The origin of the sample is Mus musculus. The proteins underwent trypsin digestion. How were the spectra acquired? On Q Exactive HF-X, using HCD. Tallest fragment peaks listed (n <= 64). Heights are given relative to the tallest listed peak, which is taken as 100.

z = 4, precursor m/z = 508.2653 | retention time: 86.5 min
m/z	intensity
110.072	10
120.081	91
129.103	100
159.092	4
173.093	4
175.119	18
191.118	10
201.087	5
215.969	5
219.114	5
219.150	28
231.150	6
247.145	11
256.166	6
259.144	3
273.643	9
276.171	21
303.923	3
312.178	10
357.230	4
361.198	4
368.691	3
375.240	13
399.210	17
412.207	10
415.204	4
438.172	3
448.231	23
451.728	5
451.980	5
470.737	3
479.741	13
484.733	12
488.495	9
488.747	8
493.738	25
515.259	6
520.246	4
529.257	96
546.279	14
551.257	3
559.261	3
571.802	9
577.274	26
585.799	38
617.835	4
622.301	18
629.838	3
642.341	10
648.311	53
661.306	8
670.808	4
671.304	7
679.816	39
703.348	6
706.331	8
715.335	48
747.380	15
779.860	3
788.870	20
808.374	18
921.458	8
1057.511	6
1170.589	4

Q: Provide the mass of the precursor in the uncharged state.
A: Taking the proton mass 1.00728 off the m/z and then multiplying by 4 gives 2029.032 Da.

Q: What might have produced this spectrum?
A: {"LRDVHDSYALLVAESWR": "confident"}

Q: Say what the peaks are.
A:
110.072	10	Imm-H
120.081	91	none
129.103	100	none
159.092	4	Imm-W
173.093	4	none
175.119	18	y1
191.118	10	none
201.087	5	none
215.969	5	none
219.114	5	none
219.150	28	none
231.150	6	none
247.145	11	none
256.166	6	none
259.144	3	none
273.643	9	none
276.171	21	none
303.923	3	none
312.178	10	none
357.230	4	none
361.198	4	y2
368.691	3	b6^2+
375.240	13	none
399.210	17	none
412.207	10	b7^2+
415.204	4	none
438.172	3	none
448.231	23	y3
451.728	5	none
451.980	5	none
470.737	3	none
479.741	13	none
484.733	12	b8-H2O^2+
488.495	9	none
488.747	8	none
493.738	25	b8^2+
515.259	6	none
520.246	4	b9-H2O^2+
529.257	96	b9^2+
546.279	14	none
551.257	3	none
559.261	3	y4-H2O
571.802	9	none
577.274	26	y4
585.799	38	b10^2+
617.835	4	none
622.301	18	none
629.838	3	none
642.341	10	b11^2+
648.311	53	y5
661.306	8	none
670.808	4	none
671.304	7	none
679.816	39	none
703.348	6	none
706.331	8	none
715.335	48	none
747.380	15	y6
779.860	3	none
788.870	20	none
808.374	18	none
921.458	8	none
1057.511	6	b9
1170.589	4	b10